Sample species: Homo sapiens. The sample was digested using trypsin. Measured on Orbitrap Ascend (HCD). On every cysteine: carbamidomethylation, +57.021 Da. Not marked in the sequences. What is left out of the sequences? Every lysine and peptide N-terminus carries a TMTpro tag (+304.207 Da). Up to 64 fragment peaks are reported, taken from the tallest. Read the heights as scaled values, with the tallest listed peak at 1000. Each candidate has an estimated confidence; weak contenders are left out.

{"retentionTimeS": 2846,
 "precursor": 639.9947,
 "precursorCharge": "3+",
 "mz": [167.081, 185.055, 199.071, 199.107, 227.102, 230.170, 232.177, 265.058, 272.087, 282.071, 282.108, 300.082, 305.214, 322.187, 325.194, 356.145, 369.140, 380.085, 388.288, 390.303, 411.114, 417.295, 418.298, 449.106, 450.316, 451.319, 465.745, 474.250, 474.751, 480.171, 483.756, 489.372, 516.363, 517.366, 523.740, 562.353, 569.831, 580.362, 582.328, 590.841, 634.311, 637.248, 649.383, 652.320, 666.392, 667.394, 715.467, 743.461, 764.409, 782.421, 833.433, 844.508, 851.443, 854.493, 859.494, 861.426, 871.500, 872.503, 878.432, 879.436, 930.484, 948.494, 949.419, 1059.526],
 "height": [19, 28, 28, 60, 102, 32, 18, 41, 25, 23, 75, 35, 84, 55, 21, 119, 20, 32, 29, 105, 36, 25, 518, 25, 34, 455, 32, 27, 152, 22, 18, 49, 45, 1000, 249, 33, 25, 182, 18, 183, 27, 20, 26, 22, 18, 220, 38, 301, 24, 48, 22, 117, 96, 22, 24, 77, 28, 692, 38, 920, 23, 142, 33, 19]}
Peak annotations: 451.32 y1, 580.36 y2, 667.39 y3, 782.42 y4, 949.42 y5, 523.74 y6++, 418.30 b1, 517.37 b2, 743.46 b4, 872.50 b5, 562.35 y2-H2O, 649.38 y3-H2O, 325.19 y3-H2O++, 764.41 y4-H2O, 851.44 y5-H3PO4, 948.49 y6-H3PO4, 474.75 y6-H3PO4++, 652.32 y9-H3PO4++, 854.49 b5-H2O, 390.30 a1, 489.37 a2, 715.47 a4, 844.51 a5, 199.11 PE-CO internal, 227.10 PE internal, 265.06 PS[+79.9663] internal, 356.15 PEE internal, 380.09 PS[+79.9663]D internal, 305.21 whole tag
Leading candidate: IVPEEPS[+79.9663]DSEK (prob. 0.99)
Theoretical neutral mass: 1916.9629 Da
Precursor error: -0.3 ppm
Share of listed intensity explained: 70%
Backbone bonds with an ion: 9 of 10
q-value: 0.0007
Protein: Protein phosphatase 1 regulatory subunit 15B (PPP1R15B, Q5SWA1)
Residues: 502-512